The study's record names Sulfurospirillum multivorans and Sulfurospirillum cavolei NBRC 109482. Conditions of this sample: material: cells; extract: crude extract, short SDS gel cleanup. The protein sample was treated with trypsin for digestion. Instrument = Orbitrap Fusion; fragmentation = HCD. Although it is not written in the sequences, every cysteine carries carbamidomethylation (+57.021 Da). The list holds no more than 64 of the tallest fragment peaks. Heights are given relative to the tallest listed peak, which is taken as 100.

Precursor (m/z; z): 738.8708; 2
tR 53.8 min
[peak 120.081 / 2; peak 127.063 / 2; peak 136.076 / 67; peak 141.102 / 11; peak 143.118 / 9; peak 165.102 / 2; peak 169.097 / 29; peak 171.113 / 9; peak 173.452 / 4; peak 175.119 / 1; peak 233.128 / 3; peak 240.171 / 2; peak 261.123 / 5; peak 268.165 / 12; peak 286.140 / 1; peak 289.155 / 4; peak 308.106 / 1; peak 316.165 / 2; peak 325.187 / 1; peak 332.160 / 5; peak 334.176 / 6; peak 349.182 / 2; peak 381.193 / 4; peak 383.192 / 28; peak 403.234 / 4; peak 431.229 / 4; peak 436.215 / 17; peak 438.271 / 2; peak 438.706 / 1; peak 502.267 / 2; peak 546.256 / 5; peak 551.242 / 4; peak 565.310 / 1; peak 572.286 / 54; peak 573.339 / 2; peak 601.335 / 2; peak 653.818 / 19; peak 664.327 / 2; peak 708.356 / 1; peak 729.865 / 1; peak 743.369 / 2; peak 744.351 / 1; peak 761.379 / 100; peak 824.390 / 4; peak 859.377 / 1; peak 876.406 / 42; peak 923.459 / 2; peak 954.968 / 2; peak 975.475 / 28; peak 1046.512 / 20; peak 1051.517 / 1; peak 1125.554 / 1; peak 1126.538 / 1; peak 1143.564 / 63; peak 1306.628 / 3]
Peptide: GIYPAVDPLDSSSR, 99%
Chemical formula: C64H101N17O23; Precursor mass error: +1.0 ppm; Explained intensity: 94%; Protein match: ATP synthase subunit beta (atpD, A0AA86AK08); Protein positions: 333-346
Marked peaks:
* 136.076 = immonium Y
* 141.102 = internal PA-CO
* 143.118 = a(2)
* 169.097 = internal PA
* 171.113 = b(2)
* 175.119 = y(1)
* 233.128 = internal YP-CO
* 261.123 = internal YP
* 268.165 = internal PAV
* 286.140 = internal AVD
* 316.165 = b(3)-H2O
* 332.160 = y(3)-NH3
* 334.176 = b(3)
* 349.182 = y(3)
* 381.193 = y(7)(2+)
* 383.192 = internal PAVD
* 403.234 = a(4)
* 431.229 = b(4)
* 436.215 = y(4)
* 438.706 = y(8)(2+)
* 502.267 = b(5)
* 551.242 = y(5)
* 572.286 = y(11)(2+)
* 573.339 = a(6)
* 601.335 = b(6)
* 653.818 = y(12)(2+)
* 664.327 = y(6)
* 729.865 = precursor-H2O(2+)
* 743.369 = y(7)-H2O
* 744.351 = y(7)-NH3
* 761.379 = y(7)
* 859.377 = y(8)-NH3
* 876.406 = y(8)
* 975.475 = y(9)
* 1046.512 = y(10)
* 1125.554 = y(11)-H2O
* 1126.538 = y(11)-NH3
* 1143.564 = y(11)
* 1306.628 = y(12)
Likely co-fragmented peptide: FCTTEGIENLQVGSDFRDK, 3+, precursor 739.35. Ions: b(2) 308.106, y(4) 565.310, y(7) 824.390, y(8) 923.459, y(9) 1051.517